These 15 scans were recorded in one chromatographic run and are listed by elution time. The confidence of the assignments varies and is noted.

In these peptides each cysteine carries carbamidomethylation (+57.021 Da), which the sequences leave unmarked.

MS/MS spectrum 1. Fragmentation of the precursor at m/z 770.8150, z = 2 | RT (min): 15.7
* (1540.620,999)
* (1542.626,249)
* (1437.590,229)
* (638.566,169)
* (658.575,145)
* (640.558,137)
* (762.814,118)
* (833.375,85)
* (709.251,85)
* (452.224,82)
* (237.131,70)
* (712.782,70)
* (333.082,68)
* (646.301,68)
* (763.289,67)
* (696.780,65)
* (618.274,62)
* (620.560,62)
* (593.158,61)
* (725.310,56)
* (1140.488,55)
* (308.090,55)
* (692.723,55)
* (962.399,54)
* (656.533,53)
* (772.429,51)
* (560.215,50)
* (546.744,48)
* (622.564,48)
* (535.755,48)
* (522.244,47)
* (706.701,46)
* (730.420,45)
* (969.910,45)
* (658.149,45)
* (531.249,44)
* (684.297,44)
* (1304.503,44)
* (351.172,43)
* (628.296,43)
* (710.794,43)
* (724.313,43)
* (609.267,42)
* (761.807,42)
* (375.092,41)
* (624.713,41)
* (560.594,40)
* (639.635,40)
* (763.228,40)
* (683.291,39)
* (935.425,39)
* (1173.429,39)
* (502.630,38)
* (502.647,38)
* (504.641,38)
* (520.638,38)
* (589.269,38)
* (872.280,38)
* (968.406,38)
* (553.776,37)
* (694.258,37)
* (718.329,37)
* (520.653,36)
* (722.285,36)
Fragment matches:
y2: 308.090
y6: 709.251
y11: 1304.503
b2: 237.131
b3: 351.172
b4: 452.224
b6: 646.301
b9^2+: 531.249
y10-NH3: 1173.429
b6-H2O: 628.296
b9-H2O^2+: 522.244
precursor-H2O^2+: 761.807
precursor: 1540.620
First choice: VHNTGHWTQDGCE - 0.80
Measured neutral mass: 1539.615 Da

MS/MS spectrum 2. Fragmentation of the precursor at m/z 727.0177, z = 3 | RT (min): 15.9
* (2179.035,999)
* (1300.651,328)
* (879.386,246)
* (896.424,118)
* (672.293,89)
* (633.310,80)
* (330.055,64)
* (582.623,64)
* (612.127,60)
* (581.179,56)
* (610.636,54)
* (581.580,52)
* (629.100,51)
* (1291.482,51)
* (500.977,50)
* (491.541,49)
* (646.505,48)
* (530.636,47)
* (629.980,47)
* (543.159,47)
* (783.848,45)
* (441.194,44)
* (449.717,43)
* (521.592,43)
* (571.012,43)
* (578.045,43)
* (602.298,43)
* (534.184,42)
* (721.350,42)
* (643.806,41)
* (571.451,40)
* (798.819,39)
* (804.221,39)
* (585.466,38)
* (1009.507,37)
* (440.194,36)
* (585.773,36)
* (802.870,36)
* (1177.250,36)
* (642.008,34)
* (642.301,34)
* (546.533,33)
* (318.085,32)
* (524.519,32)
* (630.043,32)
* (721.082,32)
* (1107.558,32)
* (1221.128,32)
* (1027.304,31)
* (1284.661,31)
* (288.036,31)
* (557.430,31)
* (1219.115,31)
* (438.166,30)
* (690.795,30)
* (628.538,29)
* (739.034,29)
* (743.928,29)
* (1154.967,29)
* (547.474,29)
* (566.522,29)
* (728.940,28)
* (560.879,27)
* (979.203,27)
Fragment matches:
y8: 896.424
y9: 1009.507
y12: 1300.651
b8: 879.386
b8^2+: 440.194
b11^2+: 585.773
b12-H2O^2+: 633.310
precursor-NH3^3+: 721.350
precursor: 2179.035
First choice: AGHHMHHAPPPIPTDHAAER - 0.60
Measured neutral mass: 2178.031 Da

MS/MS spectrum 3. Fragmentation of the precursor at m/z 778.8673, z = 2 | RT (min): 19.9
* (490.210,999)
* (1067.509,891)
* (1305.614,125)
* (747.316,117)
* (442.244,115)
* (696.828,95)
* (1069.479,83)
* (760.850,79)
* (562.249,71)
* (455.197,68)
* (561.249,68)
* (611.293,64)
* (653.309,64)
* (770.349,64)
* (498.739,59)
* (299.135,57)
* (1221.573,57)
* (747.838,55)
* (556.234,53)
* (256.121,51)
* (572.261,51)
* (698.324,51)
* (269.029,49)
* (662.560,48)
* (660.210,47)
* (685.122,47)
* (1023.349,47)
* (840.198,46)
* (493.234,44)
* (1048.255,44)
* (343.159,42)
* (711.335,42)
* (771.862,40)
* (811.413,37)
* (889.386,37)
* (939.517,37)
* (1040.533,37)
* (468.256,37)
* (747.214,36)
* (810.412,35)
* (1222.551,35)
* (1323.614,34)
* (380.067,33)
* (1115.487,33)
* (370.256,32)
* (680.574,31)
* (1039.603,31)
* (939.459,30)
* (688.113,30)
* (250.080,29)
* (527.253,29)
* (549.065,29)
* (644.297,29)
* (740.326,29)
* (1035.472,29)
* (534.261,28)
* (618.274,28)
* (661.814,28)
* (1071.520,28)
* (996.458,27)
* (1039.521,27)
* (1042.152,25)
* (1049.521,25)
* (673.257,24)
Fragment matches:
y5: 490.210
y6: 561.249
y7: 618.274
y8: 747.316
y12: 1115.487
b4: 442.244
b7: 711.335
b8: 810.412
b9: 939.459
b10: 996.458
b10^2+: 498.739
b11: 1067.509
b11^2+: 534.261
b13: 1221.573
b13^2+: 611.293
b14^2+: 661.814
b11-H2O: 1049.521
b14-NH3: 1305.614
b14-NH3^2+: 653.309
b15-NH3^2+: 696.828
precursor-NH3^2+: 770.349
int(GVEG): 343.159
First choice: RVADPDGVEGAPGTSE - 0.99
Error: +5.5 ppm | Protein match: Cobyric acid synthase (cobQ, A0A0H3C8A6) | Measured neutral mass: 1555.720 Da | Peptide ends: one end was not made by the enzyme

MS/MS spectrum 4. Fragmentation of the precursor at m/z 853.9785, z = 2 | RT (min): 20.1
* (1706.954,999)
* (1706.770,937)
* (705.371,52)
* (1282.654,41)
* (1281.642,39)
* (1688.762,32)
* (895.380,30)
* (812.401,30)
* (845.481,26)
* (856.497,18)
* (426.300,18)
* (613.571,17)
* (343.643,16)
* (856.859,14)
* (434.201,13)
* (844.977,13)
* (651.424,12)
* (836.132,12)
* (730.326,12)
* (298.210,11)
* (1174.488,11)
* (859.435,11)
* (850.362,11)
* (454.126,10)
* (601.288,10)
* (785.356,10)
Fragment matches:
y12: 1281.642
y13^2+: 705.371
b3: 298.210
b4: 426.300
y12 iso1: 1282.654
First choice: VVVKPQVSAGSHETIR - 0.60
Measured neutral mass: 1705.942 Da

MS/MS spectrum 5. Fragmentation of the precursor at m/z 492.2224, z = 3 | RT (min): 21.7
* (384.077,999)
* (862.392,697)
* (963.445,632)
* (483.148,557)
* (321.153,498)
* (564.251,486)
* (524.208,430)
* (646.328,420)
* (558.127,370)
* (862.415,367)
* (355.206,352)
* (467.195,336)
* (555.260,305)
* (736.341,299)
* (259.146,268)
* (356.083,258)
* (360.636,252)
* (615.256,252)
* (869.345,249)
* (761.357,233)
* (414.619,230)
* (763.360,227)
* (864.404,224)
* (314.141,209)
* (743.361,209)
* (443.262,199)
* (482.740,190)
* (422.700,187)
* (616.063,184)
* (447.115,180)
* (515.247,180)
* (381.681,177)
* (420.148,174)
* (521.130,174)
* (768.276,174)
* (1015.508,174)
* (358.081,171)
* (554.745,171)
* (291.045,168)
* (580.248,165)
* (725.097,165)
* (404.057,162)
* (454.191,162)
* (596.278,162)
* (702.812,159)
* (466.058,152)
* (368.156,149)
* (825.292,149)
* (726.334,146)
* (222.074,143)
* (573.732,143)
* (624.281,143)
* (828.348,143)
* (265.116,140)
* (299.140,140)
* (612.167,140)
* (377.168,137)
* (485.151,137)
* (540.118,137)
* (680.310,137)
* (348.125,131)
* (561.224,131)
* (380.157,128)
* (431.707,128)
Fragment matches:
y3: 355.206
y6: 646.328
y7: 761.357
y8: 862.415
y8^2+: 431.707
y9: 963.445
y7-H2O: 743.361
y8-H2O^2+: 422.700
First choice: AGGYYTTDGFSAHK - 0.80
Measured neutral mass: 1473.645 Da

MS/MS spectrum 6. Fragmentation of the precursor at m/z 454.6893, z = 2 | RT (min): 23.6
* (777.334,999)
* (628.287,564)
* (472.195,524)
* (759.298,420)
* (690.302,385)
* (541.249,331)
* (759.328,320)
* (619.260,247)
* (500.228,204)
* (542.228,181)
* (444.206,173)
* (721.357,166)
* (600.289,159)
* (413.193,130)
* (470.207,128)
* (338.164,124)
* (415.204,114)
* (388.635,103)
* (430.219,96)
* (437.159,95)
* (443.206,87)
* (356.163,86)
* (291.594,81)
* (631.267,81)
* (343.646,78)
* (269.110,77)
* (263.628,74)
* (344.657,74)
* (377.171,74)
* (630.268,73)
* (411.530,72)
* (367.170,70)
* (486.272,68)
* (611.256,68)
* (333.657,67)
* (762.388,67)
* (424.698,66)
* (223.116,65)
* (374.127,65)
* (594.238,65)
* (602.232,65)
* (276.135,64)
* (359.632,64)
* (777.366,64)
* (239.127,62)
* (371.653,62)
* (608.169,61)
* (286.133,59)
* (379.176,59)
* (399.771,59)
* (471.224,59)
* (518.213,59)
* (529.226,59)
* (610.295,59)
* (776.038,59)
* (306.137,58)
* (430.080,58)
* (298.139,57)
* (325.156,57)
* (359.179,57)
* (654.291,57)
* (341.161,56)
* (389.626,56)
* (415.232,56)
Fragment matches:
y4: 472.195
y5: 619.260
y6: 690.302
y7: 777.334
b6: 631.267
b7: 759.328
y5-NH3: 602.232
b7-NH3^2+: 371.653
int(AFHG): 413.193
int(SAFH): 443.206
First choice: MSAFHGQM - 0.99
Error: -4.4 ppm | Protein match: Probable glycine dehydrogenase (decarboxylating) subunit 2 (gcvPB, Q9A354) | Measured neutral mass: 907.364 Da | Peptide ends: one end was not made by the enzyme

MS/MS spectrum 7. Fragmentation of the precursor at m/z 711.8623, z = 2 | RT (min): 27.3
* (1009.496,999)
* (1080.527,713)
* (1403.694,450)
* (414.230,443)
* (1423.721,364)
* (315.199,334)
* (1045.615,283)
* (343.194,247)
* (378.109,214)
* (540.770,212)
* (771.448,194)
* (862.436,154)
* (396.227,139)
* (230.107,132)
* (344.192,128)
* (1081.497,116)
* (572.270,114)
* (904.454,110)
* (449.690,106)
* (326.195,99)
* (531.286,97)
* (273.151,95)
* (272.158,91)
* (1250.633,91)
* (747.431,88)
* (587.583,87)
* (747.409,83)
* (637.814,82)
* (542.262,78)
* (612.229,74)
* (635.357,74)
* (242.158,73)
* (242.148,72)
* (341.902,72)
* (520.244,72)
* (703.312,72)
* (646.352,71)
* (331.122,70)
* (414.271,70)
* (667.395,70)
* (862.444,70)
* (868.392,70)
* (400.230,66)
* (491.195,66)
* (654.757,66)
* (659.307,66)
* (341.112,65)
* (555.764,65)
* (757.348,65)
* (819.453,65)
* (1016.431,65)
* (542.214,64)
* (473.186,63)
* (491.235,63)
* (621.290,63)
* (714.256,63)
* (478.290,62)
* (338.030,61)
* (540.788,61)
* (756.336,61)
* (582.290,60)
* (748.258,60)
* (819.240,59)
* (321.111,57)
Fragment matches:
y3: 378.109
y4: 491.195
y7: 756.336
y9: 1009.496
y10: 1080.527
y10^2+: 540.770
y12: 1250.633
b4: 343.194
b5: 414.230
b7: 667.395
b11: 1045.615
y4-H2O: 473.186
b5-H2O: 396.227
b8-NH3: 747.409
a4: 315.199
int(GIA): 242.148
int(TGI): 272.158
First choice: ATGIAPRPPAIDDE - 0.85
Error: -3.5 ppm | Protein match: Palmitoyl-protein thioesterase ABHD10, mitochondrial (CCNA_01105, A0A0H3C5J8) | Measured neutral mass: 1421.710 Da | Peptide ends: one end was not made by the enzyme

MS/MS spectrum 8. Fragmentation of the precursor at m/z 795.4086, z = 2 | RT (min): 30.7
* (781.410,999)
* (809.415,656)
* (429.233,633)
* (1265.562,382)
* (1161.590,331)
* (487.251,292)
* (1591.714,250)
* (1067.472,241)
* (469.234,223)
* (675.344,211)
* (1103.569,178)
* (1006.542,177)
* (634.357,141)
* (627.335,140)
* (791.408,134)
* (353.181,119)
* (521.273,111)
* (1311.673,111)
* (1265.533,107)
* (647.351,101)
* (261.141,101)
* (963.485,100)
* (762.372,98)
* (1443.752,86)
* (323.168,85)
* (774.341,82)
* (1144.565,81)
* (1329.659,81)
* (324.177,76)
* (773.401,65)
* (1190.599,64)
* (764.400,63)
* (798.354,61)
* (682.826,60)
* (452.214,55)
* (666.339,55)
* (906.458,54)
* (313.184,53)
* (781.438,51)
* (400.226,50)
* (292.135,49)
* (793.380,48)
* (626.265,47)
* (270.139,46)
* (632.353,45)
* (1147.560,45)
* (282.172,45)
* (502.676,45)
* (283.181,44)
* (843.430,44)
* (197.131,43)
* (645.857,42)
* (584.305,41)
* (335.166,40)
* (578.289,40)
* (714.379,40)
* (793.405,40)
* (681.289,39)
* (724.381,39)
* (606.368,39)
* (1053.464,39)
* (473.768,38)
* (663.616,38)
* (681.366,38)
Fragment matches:
y2: 261.141
y4: 429.233
y6: 627.335
y8: 781.410
y11: 1103.569
y12: 1190.599
b3: 313.184
b4: 400.226
b5: 487.251
b6: 584.305
b7: 681.366
b8: 809.415
b9: 906.458
b10: 963.485
b12: 1161.590
b14: 1329.659
y7-H2O: 666.339
y15-H2O: 1443.752
b5-H2O: 469.234
b8-H2O: 791.408
b12-NH3: 1144.565
b14-H2O: 1311.673
int(PPQ): 323.168
int(PGPT): 353.181
int(PGPTPA): 521.273
int(PQPGPT): 578.289
First choice: QLASSPPQPGPTPALE - 0.99
Error: -4.4 ppm | Protein match: Nicotinate-nucleotide--dimethylbenzimidazole phosphoribosyltransferase (CCNA_01367, A0A0H3C745) | Measured neutral mass: 1588.803 Da | Peptide ends: one end was not made by the enzyme

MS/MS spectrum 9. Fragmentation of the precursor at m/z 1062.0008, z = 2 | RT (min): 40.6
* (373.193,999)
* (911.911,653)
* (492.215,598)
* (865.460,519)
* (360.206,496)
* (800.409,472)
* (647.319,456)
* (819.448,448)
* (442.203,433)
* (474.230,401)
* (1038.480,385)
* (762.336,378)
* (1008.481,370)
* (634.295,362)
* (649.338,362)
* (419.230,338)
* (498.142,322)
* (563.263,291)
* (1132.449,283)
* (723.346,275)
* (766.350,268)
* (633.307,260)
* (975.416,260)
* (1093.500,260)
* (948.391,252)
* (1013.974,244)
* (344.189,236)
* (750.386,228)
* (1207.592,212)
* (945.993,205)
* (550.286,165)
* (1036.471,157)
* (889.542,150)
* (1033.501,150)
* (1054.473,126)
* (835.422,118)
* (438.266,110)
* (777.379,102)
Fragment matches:
y4: 492.215
y5: 563.263
y6: 634.295
b4: 373.193
b6: 649.338
b7: 750.386
b10: 1036.471
a10: 1008.481
int(AAYL): 419.230
First choice: MVAAYLTGDNLGPDAAAMDAR - 0.80
Measured neutral mass: 2121.987 Da

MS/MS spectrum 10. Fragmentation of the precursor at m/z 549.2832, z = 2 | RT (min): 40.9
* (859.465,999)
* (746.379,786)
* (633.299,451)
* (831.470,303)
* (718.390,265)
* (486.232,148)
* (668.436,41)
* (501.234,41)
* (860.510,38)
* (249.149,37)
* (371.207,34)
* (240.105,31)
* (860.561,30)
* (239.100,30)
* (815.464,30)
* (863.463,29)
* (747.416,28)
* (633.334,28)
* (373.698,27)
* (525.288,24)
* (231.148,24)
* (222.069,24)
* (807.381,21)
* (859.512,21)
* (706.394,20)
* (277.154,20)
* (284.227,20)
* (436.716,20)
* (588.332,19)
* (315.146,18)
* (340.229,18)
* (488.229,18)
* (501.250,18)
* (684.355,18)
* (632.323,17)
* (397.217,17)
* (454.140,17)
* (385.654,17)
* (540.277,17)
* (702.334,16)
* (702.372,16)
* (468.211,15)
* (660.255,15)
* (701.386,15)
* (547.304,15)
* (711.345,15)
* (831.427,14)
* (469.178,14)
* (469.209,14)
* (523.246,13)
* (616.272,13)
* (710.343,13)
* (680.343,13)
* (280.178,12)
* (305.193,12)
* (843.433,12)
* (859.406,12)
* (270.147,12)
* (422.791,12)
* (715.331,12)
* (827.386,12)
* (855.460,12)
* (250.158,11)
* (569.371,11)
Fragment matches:
y2: 239.100
b3: 371.207
b4: 486.232
b5: 633.299
b6: 746.379
b6^2+: 373.698
b7: 859.465
b4-H2O: 468.211
b4-NH3: 469.209
b5-NH3: 616.272
a6: 718.390
a7: 831.470
precursor-H2O^2+: 540.277
int(LY): 277.154
First choice: RVDDFILYG - 0.95
Error: -3.2 ppm | Protein match: 3-oxoacyl-[acyl-carrier-protein] synthase 2 (CCNA_01750, A0A0H3CA77) | Measured neutral mass: 1096.552 Da | Peptide ends: one end was not made by the enzyme

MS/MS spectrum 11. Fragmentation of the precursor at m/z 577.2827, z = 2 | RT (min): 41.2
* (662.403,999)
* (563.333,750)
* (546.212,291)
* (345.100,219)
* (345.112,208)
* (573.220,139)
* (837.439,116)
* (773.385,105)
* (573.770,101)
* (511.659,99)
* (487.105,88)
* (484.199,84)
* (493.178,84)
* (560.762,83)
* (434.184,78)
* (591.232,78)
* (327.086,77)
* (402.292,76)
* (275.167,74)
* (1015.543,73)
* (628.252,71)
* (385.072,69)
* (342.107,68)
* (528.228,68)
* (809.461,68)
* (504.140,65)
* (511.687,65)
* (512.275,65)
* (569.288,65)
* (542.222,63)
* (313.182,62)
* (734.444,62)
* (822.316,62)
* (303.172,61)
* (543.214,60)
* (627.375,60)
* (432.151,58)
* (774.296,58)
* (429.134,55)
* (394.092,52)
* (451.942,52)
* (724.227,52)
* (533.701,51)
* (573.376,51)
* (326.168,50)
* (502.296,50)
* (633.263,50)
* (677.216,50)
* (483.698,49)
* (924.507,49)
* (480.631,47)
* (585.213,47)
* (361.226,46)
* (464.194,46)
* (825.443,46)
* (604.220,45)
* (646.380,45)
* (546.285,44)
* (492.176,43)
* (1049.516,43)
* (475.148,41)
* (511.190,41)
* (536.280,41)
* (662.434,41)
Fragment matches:
y3: 303.172
y5: 563.333
y6: 662.403
y7: 809.461
b3: 345.100
b4: 492.176
b5: 591.232
b3-H2O: 327.086
b4-NH3: 475.148
b5-H2O: 573.220
First choice: DDNFVFLGAR - 0.50
Measured neutral mass: 1152.551 Da

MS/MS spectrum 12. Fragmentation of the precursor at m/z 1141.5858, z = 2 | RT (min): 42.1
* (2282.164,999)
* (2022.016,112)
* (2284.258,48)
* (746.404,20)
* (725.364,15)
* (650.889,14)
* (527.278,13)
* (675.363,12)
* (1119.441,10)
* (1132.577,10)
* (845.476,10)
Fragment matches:
y7: 675.363
y8: 746.404
y9: 845.476
y20: 2022.016
b6: 725.364
precursor-H2O^2+: 1132.577
precursor: 2282.164
First choice: FLPHTEEDVQAVAVATGLDAAK - 0.60
Measured neutral mass: 2281.157 Da

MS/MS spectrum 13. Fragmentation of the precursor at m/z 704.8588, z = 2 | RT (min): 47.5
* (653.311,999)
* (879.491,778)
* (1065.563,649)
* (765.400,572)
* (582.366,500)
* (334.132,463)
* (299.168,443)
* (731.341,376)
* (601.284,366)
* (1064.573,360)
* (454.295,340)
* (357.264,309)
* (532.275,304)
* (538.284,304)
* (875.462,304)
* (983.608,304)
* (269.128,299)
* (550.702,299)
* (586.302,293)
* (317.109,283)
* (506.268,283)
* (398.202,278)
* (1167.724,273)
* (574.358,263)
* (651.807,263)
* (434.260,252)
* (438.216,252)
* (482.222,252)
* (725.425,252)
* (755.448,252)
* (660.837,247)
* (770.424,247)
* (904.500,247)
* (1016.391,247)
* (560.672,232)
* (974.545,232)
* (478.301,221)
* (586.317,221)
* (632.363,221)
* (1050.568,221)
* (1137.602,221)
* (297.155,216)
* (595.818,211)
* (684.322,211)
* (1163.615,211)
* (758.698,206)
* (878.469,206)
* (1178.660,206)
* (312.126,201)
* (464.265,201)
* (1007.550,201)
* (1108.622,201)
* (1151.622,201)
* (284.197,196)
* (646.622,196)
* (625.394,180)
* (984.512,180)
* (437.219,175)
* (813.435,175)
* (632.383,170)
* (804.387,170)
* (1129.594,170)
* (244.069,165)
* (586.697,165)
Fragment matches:
y4: 538.284
y5: 653.311
y7: 879.491
y8: 1007.550
y9: 1064.573
b9: 984.512
y11-NH3^2+: 660.837
First choice: ACLGQLIDLYN(+0.98)K - 0.75
Measured neutral mass: 1407.703 Da

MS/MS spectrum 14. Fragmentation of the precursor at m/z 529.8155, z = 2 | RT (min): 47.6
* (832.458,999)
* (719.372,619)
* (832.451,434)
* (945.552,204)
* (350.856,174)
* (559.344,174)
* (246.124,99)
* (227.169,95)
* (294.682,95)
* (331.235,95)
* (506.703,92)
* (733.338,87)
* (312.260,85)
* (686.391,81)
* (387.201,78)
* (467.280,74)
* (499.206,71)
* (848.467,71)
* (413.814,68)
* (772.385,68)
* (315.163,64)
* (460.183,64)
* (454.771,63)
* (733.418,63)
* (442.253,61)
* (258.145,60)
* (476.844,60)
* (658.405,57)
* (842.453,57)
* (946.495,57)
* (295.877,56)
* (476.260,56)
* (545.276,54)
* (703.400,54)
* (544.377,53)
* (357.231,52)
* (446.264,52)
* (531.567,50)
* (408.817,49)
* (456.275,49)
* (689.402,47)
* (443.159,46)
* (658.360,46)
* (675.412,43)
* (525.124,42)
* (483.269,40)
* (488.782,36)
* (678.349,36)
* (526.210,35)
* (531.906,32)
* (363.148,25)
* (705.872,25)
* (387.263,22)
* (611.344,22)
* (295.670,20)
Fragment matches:
y3: 331.235
y4: 446.264
y5: 559.344
y6: 719.372
y7: 832.458
y8: 945.552
a3: 312.260
int(CIDA): 460.183
First choice: LLICIDALK - 0.99
Error: -3.9 ppm | Protein match: Ribose-phosphate pyrophosphokinase (prs, B8GZV1) | Measured neutral mass: 1057.616 Da | Peptide ends: one end was not made by the enzyme

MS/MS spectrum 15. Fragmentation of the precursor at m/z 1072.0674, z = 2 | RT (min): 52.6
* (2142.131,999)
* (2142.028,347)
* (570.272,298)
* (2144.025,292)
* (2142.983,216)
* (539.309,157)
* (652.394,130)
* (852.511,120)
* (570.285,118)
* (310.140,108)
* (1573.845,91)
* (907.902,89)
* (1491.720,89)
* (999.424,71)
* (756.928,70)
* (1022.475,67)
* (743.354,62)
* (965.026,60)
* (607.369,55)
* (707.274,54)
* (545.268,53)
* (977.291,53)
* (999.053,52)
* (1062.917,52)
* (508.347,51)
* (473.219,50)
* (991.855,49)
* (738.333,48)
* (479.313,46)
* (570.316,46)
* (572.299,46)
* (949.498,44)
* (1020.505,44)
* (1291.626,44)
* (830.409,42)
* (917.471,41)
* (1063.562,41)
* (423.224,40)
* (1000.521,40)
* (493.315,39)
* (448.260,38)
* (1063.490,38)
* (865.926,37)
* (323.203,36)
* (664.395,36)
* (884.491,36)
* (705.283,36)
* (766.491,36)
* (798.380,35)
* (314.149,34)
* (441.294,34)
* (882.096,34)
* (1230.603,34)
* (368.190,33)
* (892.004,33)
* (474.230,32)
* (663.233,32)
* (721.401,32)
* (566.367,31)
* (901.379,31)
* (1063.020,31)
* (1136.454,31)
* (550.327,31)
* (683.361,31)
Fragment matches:
y4: 473.219
y5: 570.272
y6: 683.361
y7: 798.380
y14: 1491.720
b6: 539.309
b7: 652.394
b9: 852.511
b16: 1573.845
int(PPD): 310.140
First choice: GSAPLIISLPHTGTDIPPDIE - 0.90
Error: -0.3 ppm | Protein match: N-formylglutamate deformylase (CCNA_01009, A0A0H3C694) | Measured neutral mass: 2142.120 Da | Peptide ends: one end was not made by the enzyme

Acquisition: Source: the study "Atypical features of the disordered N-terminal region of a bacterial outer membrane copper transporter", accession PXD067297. Sampled organism(s): Caulobacter vibrioides NA1000. Enzymatic digestion was performed using trypsin. The measurements were made on timsTOF Pro.